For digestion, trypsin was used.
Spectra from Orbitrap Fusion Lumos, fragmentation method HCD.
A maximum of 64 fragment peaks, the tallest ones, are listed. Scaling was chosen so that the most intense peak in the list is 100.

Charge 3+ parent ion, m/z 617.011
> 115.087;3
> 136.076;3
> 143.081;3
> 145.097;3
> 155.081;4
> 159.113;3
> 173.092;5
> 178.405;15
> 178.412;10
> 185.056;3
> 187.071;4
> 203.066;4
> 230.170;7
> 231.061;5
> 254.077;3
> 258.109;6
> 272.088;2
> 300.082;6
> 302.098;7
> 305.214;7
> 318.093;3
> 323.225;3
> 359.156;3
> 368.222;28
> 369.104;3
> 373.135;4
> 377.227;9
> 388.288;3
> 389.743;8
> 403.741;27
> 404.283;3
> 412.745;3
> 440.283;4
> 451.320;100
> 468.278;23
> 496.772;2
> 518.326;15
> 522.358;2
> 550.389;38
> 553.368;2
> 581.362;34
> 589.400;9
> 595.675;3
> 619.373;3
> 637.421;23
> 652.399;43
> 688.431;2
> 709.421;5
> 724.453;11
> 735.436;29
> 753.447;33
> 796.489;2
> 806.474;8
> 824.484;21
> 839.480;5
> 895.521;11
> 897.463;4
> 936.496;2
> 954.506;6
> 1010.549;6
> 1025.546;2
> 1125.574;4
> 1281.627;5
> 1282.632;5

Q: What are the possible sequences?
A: [TMTpro]-YLATAADDSSVK[TMTpro] (confidence 0.99)

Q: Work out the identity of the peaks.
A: 115.09: int. AA-28 | 136.08: Y immonium | 143.08: int. AA | 145.10: int. AT-28 | 155.08: int. AT-18 | 173.09: int. AT | 185.06: int. DS-18 | 187.07: int. AD | 203.07: int. DS | 231.06: int. DD | 258.11: int. AAD | 300.08: int. DDS-18 | 302.10: int. ADD | 305.21: tag ion | 318.09: int. DDS | 359.16: int. TAAD | 373.14: int. AADD | 440.28: a1 | 451.32: y1 | 468.28: b1 | 550.39: y2 | 553.37: a2 | 581.36: b2 | 637.42: y3 | 652.40: b3 | 724.45: y4 | 735.44: b4-18 | 753.45: b4 | 796.49: a5 | 806.47: b5-18 | 824.48: b5 | 839.48: y5 | 895.52: b6 | 936.50: y6-18 | 954.51: y6 | 1010.55: b7 | 1025.55: y7 | 1125.57: b8 | 1281.63: b10-18 | 1282.63: b10-18 M+1

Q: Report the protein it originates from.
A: Pre-mRNA-processing factor 19 (PRPF19, Q9UMS4), residues 406 to 417.